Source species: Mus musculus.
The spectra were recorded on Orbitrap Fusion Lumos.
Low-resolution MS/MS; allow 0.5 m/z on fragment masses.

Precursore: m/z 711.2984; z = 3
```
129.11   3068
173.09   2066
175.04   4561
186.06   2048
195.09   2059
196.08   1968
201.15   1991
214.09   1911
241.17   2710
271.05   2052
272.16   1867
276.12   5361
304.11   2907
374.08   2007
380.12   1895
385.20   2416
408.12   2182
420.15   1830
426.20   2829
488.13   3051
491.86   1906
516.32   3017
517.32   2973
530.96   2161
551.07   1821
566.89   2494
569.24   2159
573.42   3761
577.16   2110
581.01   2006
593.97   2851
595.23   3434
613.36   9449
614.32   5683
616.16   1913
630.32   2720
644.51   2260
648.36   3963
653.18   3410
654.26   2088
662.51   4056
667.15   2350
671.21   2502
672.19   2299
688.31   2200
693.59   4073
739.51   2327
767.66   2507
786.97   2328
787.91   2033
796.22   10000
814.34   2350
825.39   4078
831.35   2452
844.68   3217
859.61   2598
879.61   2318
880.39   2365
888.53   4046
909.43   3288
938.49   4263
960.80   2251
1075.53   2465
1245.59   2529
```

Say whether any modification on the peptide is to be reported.
Yep: phosphorylation on S19.

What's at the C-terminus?
That is arginine (R).

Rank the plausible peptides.
1) GGGSGGAGGGSSLGHLHDS(ph)AEER (confidence 99%)

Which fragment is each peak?
y(1) 175.04, b(4)-H2O 241.17, y(2) 304.11, b(7)-H2O 426.20, b(18)(3+) 488.13, y(10)-H3PO4(2+) 566.89, y(5) 671.21, y(6)-H3PO4 688.31, y(7)-H3PO4 825.39, y(17)-H3PO4(2+) 831.35, y(16)(2+) 844.68, y(17)(2+) 880.39, y(19)-H3PO4(2+) 888.53, y(8)-H3PO4 938.49, y(9)-H3PO4 1075.53, y(11)-H3PO4 1245.59